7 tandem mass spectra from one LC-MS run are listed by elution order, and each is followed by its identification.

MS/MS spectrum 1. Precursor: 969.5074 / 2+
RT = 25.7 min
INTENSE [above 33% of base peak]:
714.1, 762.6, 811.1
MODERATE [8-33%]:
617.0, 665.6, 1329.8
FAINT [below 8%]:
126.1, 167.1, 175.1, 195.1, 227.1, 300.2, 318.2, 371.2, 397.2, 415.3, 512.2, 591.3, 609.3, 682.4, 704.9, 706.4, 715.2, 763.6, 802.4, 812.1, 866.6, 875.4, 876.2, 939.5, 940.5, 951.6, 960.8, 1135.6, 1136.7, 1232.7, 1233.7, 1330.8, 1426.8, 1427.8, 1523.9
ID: STEPPPPPPVPEPANAGKR
Confidence: near certain
Calculated monoisotopic mass: 1937.0007 Da; Mass error: -0.2 ppm; From protein: General transcription factor II-I (Gtf2i, Q9ESZ8); Residues whose order the peaks leave open: S1-E3, P9-V10, P11-K18
Peak identities:
175.1 → y1
300.2 → b3-18
397.2 → b4-18
512.2 → b5
591.3 → b6-18
609.3 → b6
617.0 → y12^2
665.6 → y13^2
714.1 → y14^2
762.6 → y15^2
811.1 → y16^2
866.6 → y17-18^2
939.5 → y9
940.5 → y9 13C
960.8 → parent-18^2
1135.6 → y11
1136.7 → y11 13C
1232.7 → y12
1233.7 → y12 13C
1329.8 → y13
1330.8 → y13 13C
1426.8 → y14
1427.8 → y14 13C
1523.9 → y15

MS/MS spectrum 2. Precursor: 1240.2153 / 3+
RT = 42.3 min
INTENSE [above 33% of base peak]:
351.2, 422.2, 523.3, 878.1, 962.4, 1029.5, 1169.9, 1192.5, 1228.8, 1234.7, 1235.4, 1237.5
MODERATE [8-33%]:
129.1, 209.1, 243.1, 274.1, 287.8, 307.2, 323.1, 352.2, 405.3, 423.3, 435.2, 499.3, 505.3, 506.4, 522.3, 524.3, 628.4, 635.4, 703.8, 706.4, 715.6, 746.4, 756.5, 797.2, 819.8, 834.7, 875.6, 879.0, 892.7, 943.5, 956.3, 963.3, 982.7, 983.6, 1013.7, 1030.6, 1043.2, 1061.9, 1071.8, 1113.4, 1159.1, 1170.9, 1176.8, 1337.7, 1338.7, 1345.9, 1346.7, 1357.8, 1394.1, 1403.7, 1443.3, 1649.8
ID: VNHATPSAAYAHSADRDWYSDNEMPPEALSQGCK
Confidence: very likely
Calculated monoisotopic mass: 3717.6213 Da; Mass error: +0.8 ppm; Residues whose order the peaks leave open: V1-H3, P6-D15, D17-D21, N22-M24, G32-K34
Peak identities:
129.1 → y1-18
307.2 → y3
323.1 → a3
351.2 → b3
352.2 → b3 13C
405.3 → b4-17
422.2 → b4
423.3 → b4 13C
435.2 → y4
505.3 → b5-18 or y5-17
522.3 → y5
523.3 → b5
524.3 → b5 13C
635.4 → y6
706.4 → y7
962.4 → b26^3
1029.5 → y10
1030.6 → y10 13C
1113.4 → y19^2
1345.9 → b24^2
1394.1 → b25^2
1403.7 → y13
1649.8 → b16

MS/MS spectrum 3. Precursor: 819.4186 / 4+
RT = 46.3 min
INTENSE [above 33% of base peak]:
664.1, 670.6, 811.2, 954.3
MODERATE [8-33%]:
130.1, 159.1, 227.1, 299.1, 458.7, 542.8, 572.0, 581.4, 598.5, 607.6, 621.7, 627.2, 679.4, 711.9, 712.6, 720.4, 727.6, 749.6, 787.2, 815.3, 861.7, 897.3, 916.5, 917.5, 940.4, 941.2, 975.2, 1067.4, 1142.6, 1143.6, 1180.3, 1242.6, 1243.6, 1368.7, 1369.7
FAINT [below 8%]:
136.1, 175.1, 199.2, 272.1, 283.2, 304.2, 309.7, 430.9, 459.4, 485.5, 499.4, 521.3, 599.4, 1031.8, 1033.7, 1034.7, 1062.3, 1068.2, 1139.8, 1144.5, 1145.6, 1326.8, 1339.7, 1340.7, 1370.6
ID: RIHNPLEHSELPGKQGLPEPEPVWTEER
Confidence: near certain
Calculated monoisotopic mass: 3273.6531 Da; Mass error: -2.4 ppm; From protein: Leucine zipper protein 1 (Luzp1, Q8R4U7); Residues whose order the peaks leave open: R1-N4, L6-E7, G13-L17, P18-E19, P20-E21, P22-V23, W24-E26
Peak identities:
159.1 → Imm-W
175.1 → y1
304.2 → y2
309.7 → b5^2
430.9 → b7^2
458.7 → y7^2
499.4 → b8^2
521.3 → b4
542.8 → b9^2
572.0 → y9^2
607.6 → b10^2
664.1 → b11^2
711.9 → b19^3
712.6 → b12^2
720.4 → y5
787.2 → b21^3
815.3 → parent-18^4
916.5 → y7
917.5 → y7 13C
954.3 → b17^2
975.2 → y17^2
1031.8 → y18^2
1067.4 → b19^2
1139.8 → y20^2
1142.6 → y9
1143.6 → y9 13C
1180.3 → b21^2
1326.8 → b11
1368.7 → y11
1369.7 → y11 13C

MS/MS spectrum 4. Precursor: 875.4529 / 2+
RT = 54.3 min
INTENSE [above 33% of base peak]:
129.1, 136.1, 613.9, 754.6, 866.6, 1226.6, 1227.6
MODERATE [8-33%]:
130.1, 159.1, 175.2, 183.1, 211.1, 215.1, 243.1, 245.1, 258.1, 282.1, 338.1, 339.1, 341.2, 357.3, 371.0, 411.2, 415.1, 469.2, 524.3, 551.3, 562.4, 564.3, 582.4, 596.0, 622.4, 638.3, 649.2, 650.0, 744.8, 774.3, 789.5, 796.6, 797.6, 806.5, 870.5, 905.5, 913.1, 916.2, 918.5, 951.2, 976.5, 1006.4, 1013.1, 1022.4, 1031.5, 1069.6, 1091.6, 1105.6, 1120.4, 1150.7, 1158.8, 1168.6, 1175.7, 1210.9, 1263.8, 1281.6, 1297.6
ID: ELPIAPSHVLEMSGNR
Confidence: very likely
Calculated monoisotopic mass: 1748.8880 Da; Mass error: +1.9 ppm; From protein: RNA-binding protein 33 (Rbm33, Q9CXK9); Residues whose order the peaks leave open: E1-L2, P3-I4, P6-H8, L10-E11, M12-N15
Peak identities:
175.2 → y1
215.1 → a2
243.1 → b2
524.3 → b5
564.3 → y5
613.9 → y11^2
649.2 → y12^2
754.6 → y14^2
806.5 → y7
866.6 → parent-18^2
905.5 → y8
1168.6 → b11-18
1226.6 → y11
1227.6 → y11 13C
1297.6 → y12

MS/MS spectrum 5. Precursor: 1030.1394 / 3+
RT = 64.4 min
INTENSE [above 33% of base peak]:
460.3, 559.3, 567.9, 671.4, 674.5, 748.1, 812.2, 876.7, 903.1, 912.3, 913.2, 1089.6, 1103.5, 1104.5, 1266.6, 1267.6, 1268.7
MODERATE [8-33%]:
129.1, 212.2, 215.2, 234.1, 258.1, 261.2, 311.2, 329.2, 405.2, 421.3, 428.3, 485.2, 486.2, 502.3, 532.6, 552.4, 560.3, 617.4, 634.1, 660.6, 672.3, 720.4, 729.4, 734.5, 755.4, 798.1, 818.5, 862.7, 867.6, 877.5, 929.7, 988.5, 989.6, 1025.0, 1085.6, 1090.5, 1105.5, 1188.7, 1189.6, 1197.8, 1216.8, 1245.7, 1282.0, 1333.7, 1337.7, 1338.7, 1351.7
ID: ELGDVSHGGHNPFFQEAPSTYFPNPESK
Confidence: very likely
Calculated monoisotopic mass: 3087.3999 Da; Mass error: -1.1 ppm; From protein: NEDD4-binding protein 2-like 2 (N4bp2, F8VQG7); Residues whose order the peaks leave open: E1-H10, P12-F13, P18-Y21, P23-N24, P25-E26, S27-K28
Peak identities:
129.1 → y1-18
215.2 → a2
234.1 → y2
460.3 → y4
552.4 → b11^2
634.1 → y11^2
671.4 → y6
672.3 → y6 13C
674.5 → b13^2
720.4 → b7-18
748.1 → b14^2
798.1 → y14^2
812.2 → b15^2
818.5 → y7
867.6 → b16-18^2
876.7 → b16^2
903.1 → b17-18^2
912.3 → b17^2
989.6 → b10
1085.6 → b11-18
1103.5 → b11
1266.6 → y11
1337.7 → y12
1338.7 → y12 13C

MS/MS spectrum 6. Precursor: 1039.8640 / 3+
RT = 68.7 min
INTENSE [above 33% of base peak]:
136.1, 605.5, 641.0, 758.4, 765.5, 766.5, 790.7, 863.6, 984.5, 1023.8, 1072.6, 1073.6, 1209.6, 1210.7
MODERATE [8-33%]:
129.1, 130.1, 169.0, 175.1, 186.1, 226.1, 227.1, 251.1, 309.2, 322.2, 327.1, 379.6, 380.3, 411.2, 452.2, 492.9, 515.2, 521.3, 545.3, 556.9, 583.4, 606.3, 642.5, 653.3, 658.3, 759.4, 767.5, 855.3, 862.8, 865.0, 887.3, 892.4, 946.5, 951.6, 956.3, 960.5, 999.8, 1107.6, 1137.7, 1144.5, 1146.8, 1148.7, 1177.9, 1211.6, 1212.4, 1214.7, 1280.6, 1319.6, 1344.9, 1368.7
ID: HIAPAFQPPLPPTDGNALAPAGPEPPSQSSR
Confidence: very likely
Calculated monoisotopic mass: 3116.5679 Da; Mass error: +0.7 ppm; From protein: Rho GTPase-activating protein 17 (Arhgap17, Q3UIA2); Residues whose order the peaks leave open: H1-I2, P4-Q7, P8-L10, P11-L18, P23-E24, P25-S30
Peak identities:
175.1 → y1
251.1 → b2
322.2 → b3
492.9 → y9^2
521.3 → y10^2
556.9 → y11^2
605.5 → y12^2
641.0 → y13^2
758.4 → y7
759.4 → y7 13C
765.5 → b7
946.5 → b19-17^2 or b19-18^2
984.5 → y9
1023.8 → y21^2
1072.6 → b10
1209.6 → y12
1210.7 → y12 13C
1280.6 → y13

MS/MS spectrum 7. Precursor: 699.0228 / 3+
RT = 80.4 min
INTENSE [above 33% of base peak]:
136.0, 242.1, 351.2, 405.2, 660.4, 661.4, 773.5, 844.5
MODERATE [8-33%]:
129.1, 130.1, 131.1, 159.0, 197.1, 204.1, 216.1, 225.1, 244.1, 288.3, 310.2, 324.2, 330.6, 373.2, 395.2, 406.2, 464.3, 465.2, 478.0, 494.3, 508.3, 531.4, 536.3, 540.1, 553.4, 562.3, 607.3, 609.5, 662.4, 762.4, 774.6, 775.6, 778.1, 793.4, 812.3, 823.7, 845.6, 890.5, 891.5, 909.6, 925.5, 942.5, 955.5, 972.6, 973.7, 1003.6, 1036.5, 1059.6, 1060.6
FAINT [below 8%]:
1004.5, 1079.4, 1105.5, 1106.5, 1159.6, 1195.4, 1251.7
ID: IQYMAGEDQSQALPVIFGK
Confidence: near certain
Calculated monoisotopic mass: 2094.0456 Da; Mass error: +0.5 ppm; Residues whose order the peaks leave open: I1-Q2, G6-E7, D8-Q9, P14-V15, G18-K19
Peak identities:
129.1 → y1-18
130.1 → y1-17
136.0 → Imm-Y
204.1 → y2
225.1 → b2-17
242.1 → b2
351.2 → y3
405.2 → b3
406.2 → b3 13C
464.3 → y4
465.2 → y4 13C
536.3 → b4
553.4 → b10-18^2
562.3 → b10^2
607.3 → b5
660.4 → y6
661.4 → y6 13C
773.5 → y7
793.4 → b7
844.5 → y8
845.6 → y8 13C
955.5 → y9-17
972.6 → y9
1036.5 → b9
1059.6 → y10
1060.6 → y10 13C
1105.5 → b10-18
1251.7 → b11

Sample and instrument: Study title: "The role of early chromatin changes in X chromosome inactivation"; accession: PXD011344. Derived from Mus musculus. The study examines the order of chromatin and transcription changes during X chromosome loss of activity, induced by doxycycline-driven Xist expression in female mouse embryonic stem cells. To find HDAC3 interaction partners, anti-FLAG immunoprecipitations from endogenously 3xFLAG-tagged HDAC3 cells were compared with untagged parental cells by label-free mass spectrometry, in five replicates each. Experimental condition: strain: TX1072 female embryonic stem cell line or derived clone; material: embryonic stem cell nuclear extract; extract: anti-FLAG immunoprecipitation, on-bead digest. The enzyme used for digestion was trypsin. MS2 spectra: HCD, acquired on Orbitrap Fusion. The fragment scans are low resolution (about ±0.5 m/z).